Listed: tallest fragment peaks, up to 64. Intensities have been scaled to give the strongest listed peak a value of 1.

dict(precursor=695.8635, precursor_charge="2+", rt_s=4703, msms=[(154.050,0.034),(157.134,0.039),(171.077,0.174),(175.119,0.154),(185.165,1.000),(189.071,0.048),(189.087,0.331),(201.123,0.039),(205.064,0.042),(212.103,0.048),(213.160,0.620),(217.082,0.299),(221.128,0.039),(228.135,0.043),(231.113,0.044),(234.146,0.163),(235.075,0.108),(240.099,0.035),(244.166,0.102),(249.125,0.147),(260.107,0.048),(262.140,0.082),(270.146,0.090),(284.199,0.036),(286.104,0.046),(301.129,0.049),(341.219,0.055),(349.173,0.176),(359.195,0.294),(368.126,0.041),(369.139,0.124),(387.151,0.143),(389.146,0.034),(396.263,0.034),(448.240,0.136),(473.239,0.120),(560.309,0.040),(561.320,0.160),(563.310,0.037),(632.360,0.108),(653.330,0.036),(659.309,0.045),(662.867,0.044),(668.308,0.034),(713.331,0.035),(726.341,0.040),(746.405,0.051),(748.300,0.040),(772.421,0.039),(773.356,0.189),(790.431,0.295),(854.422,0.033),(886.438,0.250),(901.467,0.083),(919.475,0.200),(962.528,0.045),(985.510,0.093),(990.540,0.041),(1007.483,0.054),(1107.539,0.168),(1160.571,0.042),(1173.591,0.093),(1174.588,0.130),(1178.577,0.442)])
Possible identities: {"VIAGMEGTALVDSK": 0.99}
PTMs: none | Precursor mass error: -3.5 ppm | Backbone bonds with an ion: 10 of 13 | Neutral mass: 1389.712 Da | Stretches of unproven order: V1-I2, G7-T8, S13-K14
Peak annotations: 185.165 a2, 189.071 int GM, 213.160 b2, 234.146 y2, 260.107 int AGM, 284.199 b3, 341.219 b4, 349.173 y3, 389.146 int AGME, 448.240 y4, 561.320 y5, 632.360 y6, 772.421 y8-H2O, 790.431 y8, 901.467 y9-H2O, 919.475 y9, 1107.539 y11, 1160.571 y12-H2O, 1178.577 y12

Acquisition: The peptides come from proteins digested with trypsin. The instrument was Q Exactive.